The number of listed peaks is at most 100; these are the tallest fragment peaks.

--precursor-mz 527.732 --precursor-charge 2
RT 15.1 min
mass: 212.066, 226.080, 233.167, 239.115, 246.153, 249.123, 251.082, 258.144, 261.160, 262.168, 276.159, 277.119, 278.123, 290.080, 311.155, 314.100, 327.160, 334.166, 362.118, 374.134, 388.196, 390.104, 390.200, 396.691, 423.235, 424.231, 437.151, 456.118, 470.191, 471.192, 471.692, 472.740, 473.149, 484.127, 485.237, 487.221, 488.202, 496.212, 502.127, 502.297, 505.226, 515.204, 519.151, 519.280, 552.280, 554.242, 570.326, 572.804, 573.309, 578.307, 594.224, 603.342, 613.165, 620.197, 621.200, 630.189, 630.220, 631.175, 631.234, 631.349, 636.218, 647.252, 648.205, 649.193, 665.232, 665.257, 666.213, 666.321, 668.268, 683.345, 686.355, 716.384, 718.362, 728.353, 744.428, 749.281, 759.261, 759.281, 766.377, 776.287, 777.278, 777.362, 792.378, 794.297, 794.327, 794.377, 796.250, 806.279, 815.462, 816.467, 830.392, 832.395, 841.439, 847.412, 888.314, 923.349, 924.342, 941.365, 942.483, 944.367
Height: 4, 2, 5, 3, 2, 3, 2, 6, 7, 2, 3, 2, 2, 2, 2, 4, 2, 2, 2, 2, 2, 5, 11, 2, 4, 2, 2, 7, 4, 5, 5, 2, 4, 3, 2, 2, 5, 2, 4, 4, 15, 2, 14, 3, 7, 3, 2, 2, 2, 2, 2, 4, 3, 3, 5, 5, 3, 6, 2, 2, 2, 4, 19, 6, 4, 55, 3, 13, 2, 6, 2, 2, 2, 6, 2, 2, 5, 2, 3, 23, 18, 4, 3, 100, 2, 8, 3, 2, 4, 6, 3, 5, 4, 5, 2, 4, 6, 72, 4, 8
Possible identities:
1. IFEC(cam)DNEK	99%
Molecular formula: C44H67N11O17S; Share of listed intensity explained: 58%; Stretches of unproven order: E7-K8
Peak labels: a2 = 233.167, internal-FE-CO = 249.123, y2-H2O = 258.144, b2 = 261.160, y2 = 276.159, internal-FE = 277.119, internal-EC(cam) = 290.080, internal-C(cam)DN = 390.104, b3 = 390.200, internal-FEC(cam) = 437.151, y7(2+) = 471.192, y7(2+) M+1 = 471.692, y4-H2O = 487.221, y4-NH3 = 488.202, y4 = 505.226, internal-EC(cam)DN = 519.151, b5-H2O = 647.252, b5 = 665.257, y6-H2O = 776.287, y6-NH3 = 777.278, y6 = 794.297, y7-H2O = 923.349, y7-NH3 = 924.342, y7 = 941.365

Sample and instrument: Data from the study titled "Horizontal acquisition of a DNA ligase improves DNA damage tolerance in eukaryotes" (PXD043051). Origin (species): Adineta vaga. Conditions of this sample: material: whole animal soluble protein extract. Digestion was done with trypsin. Instrument of acquisition: timsTOF Pro.